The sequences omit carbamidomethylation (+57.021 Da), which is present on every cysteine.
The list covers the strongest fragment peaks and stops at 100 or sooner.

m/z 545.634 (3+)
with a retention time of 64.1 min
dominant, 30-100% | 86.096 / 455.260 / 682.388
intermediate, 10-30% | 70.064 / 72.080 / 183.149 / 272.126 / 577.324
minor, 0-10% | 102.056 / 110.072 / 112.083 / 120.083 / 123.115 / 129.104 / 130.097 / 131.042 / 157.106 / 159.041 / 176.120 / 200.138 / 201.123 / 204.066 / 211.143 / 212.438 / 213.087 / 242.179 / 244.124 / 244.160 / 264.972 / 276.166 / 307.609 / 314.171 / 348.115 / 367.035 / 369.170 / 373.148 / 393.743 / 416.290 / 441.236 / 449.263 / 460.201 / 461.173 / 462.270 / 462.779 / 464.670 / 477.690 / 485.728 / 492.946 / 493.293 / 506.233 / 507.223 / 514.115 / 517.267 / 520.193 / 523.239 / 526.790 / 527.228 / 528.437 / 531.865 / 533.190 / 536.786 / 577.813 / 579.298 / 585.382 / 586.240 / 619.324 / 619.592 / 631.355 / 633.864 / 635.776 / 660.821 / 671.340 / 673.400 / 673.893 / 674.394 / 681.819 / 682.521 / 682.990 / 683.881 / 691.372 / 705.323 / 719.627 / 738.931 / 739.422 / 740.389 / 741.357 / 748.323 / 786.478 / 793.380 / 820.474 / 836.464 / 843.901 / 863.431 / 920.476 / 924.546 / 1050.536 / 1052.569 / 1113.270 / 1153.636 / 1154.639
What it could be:
1. (carb)-DIPLTEHIQELKR: 85%
Chemical formula: C71H119N21O23 | Intensity explained: 59% | Cleavages seen: 9 of 12 | Species: Haloferax mediterranei | Precursor neutral mass: 1633.880 Da
Ions assigned: 70.064 = P immonium, 86.096 = L/I immonium, 102.056 = E immonium, 110.072 = H immonium, 159.041 = b1, 183.149 = internal IP-CO, 200.138 = y3-NH3 2+, 211.143 = internal IP, 244.124 = a2, 272.126 = b2, 369.170 = b3, 393.743 = y6 2+, 416.290 = y3, 441.236 = internal PLTE, 455.260 = y11 3+, 462.270 = y7 2+, 526.790 = y8 2+, 577.324 = y9 2+, 633.864 = y10 2+, 673.400 = y5, 682.388 = y11 2+, 738.931 = y12 2+, 786.478 = y6, 1052.569 = y8, 1153.636 = y9

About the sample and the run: Species sampled: Haloferax mediterranei ATCC 33500. The sample: strain: R-4 (ATCC 33500); material: membrane fraction (detergent micelles); genotype: wild type; treatment: anaerobic with 50 mM nitrate (denitrifying); time: 6 days anaerobic incubation; medium: 20% salt water with 0.5% yeast extract; extract: Triton X-100 solubilised membrane proteins; method: reversed-phase peptide LC, positive ESI QTOF, Auto MS/MS. The protease here was trypsin. MS2 fragmentation method: CID.